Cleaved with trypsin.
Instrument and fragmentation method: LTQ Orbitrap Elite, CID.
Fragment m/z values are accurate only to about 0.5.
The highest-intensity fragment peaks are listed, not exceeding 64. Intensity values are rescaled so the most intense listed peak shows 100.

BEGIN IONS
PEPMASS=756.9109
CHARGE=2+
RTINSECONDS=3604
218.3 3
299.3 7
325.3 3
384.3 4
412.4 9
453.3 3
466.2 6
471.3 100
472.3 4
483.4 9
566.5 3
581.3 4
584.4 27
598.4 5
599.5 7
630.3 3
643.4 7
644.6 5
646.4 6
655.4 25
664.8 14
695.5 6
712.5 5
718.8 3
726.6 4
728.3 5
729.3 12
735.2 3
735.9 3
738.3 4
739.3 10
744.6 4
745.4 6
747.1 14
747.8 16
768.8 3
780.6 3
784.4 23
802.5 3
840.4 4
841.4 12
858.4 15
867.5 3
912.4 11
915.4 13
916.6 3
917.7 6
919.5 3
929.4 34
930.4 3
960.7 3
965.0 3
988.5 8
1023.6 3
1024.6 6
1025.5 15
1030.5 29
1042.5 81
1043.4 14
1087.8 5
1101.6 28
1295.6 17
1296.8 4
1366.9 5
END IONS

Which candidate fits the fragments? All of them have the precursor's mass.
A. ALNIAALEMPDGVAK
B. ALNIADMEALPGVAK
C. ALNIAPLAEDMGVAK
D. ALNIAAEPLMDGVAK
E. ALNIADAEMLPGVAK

B = ALNIADMEALPGVAK.

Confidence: very strong
Peak labels:
* 218.3 = y2
* 471.3 = y5
* 584.4 = y6
* 655.4 = y7
* 784.4 = y8
* 915.4 = y9
* 1030.5 = y10
* 1101.6 = y11
* 664.8 = y13++
* 412.4 = b4
* 483.4 = b5
* 598.4 = b6
* 729.3 = b7
* 858.4 = b8
* 929.4 = b9
* 1042.5 = b10
* 1295.6 = b13
* 453.3 = y5-H2O
* 466.2 = b5-NH3
* 581.3 = b6-NH3
* 840.4 = b8-H2O
* 841.4 = b8-NH3
* 912.4 = b9-NH3
* 1024.6 = b10-H2O
* 1025.5 = b10-NH3
* 747.8 = parent-H2O++
* 472.3 = y5 isotope
* 916.6 = y9 isotope
* 930.4 = b9 isotope
* 1043.4 = b10 isotope
* 1296.8 = b13 isotope